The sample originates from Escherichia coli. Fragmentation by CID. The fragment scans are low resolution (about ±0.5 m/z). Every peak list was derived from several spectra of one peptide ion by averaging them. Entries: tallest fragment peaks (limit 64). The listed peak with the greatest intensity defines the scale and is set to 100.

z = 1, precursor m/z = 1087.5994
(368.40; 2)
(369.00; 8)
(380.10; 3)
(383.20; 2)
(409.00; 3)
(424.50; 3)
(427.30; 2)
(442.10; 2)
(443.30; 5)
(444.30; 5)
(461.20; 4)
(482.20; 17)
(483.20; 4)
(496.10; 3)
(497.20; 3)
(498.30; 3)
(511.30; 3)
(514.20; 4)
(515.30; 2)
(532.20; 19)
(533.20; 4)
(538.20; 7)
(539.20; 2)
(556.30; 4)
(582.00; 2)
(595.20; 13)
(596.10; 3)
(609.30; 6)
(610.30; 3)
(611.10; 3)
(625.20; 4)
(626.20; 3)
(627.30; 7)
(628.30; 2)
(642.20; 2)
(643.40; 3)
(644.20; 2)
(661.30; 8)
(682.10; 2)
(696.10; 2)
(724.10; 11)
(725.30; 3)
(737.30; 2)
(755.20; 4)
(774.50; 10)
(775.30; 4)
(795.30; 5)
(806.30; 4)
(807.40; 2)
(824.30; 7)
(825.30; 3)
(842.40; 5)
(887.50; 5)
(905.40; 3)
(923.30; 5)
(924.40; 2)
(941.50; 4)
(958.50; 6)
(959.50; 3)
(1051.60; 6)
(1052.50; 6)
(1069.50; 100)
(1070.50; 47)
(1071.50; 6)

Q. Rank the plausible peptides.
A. EAILEAQSVK, confident, 99%

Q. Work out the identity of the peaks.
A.
parent-H2O 1069.50
y5 532.20
y7 774.50
y5 isotope 533.20

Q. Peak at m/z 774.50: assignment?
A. m/z: 774.50 | Ion: y7 | Description: the last 7 residues (LEAQSVK), charge 1+